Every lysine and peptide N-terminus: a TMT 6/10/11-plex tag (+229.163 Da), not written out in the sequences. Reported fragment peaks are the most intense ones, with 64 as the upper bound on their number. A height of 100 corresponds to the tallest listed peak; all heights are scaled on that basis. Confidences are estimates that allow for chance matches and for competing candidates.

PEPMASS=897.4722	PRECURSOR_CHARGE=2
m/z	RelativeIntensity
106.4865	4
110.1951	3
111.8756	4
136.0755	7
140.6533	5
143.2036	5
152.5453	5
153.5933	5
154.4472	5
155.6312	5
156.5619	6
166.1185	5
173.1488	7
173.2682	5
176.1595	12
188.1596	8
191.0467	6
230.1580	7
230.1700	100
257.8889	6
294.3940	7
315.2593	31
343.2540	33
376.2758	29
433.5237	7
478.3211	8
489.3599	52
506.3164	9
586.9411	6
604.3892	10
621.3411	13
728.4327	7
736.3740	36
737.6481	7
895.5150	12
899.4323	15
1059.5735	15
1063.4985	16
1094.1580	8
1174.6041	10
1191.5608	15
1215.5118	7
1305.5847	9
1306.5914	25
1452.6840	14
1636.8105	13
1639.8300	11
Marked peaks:
* 136.0755 = Y immonium
* 230.1700 = tag ion
* 315.2593 = a1
* 343.2540 = b1
* 376.2758 = y1
* 478.3211 = a2
* 489.3599 = y2
* 506.3164 = b2
* 604.3892 = y3
* 621.3411 = b3
* 736.3740 = b4
* 895.5150 = y5
* 899.4323 = b5
* 1305.5847 = b8
Hits:
  IYDDYYQDLK, very strong, 99%
Elemental formula: C78[13C]8H126N14[15N]2O25
Theoretical neutral mass: 1792.9289 Da
Precursor error: +0.5 ppm
Matched intensity: 57%
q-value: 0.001
Precursor neutral mass: 1792.930 Da
Order not fixed by the main ion series: Y6-Q7

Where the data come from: Source organism: Canis lupus familiaris. Sample conditions: strain: MDCK-II. Proteolysis was carried out with trypsin. Measurements were performed with Orbitrap Fusion Lumos as the instrument.